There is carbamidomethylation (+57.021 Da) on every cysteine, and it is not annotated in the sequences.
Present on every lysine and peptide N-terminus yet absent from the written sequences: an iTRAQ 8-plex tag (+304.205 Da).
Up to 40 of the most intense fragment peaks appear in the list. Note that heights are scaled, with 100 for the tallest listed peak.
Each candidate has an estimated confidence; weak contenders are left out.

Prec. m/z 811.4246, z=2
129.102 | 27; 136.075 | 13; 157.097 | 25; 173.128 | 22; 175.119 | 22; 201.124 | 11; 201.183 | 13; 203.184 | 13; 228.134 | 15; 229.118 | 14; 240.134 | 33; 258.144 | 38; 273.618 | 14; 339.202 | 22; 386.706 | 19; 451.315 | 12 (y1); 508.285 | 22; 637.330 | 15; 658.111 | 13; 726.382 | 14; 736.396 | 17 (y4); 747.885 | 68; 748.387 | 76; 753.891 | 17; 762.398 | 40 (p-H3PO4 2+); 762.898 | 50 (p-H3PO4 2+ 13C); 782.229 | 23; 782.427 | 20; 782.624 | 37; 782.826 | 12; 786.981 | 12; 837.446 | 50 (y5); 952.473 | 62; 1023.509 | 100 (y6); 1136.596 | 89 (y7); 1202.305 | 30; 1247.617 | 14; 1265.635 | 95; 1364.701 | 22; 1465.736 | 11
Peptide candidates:
1. T[Phospho]LWTP[Oxidation]DGK	almost certain, 98%
Modifications: phosphorylation on T1 and oxidation on P5; Backbone bonds with an ion: 5 of 7

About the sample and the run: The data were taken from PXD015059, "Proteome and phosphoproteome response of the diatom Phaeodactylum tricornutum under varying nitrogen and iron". In terms of species, the sample is from Phaeodactylum tricornutum. Sample conditions: material: cells; fraction: fraction 1. Acquisition was done on LTQ Orbitrap Velos.